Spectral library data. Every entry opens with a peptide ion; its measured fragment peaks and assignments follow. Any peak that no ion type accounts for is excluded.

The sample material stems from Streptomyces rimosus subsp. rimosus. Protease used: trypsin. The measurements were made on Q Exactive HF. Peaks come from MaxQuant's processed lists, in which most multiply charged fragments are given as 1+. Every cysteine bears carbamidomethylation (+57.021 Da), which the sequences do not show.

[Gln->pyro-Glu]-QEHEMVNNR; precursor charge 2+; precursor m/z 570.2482
110.07 = 100.0 = imm H
112.09 = 9.1 = imm R-NH3
158.09 = 6.0 = y1-NH3
175.12 = 27.8 = y1
239.11 = 4.3 = int EH-CO
249.10 = 6.5 = int EH-H2O
267.11 = 14.4 = int EH
272.14 = 4.5 = y2-NH3
289.16 = 6.9 = y2
350.15 = 30.5 = a3
360.13 = 3.9 = b3-H2O
369.15 = 3.7 = b6^2
378.14 = 78.8 = b3
386.18 = 9.1 = y3-NH3
403.21 = 30.3 = y3
441.70 = 3.2 = y7-NH3^2
479.19 = 16.6 = a4
502.28 = 46.6 = y4
507.19 = 62.5 = b4
616.29 = 5.1 = y5-NH3
633.32 = 88.4 = y5
638.23 = 19.2 = b5
737.30 = 7.1 = b6
744.35 = 14.9 = y6-H2O
762.36 = 87.9 = y6
899.42 = 49.6 = y7
ID confidence: 99%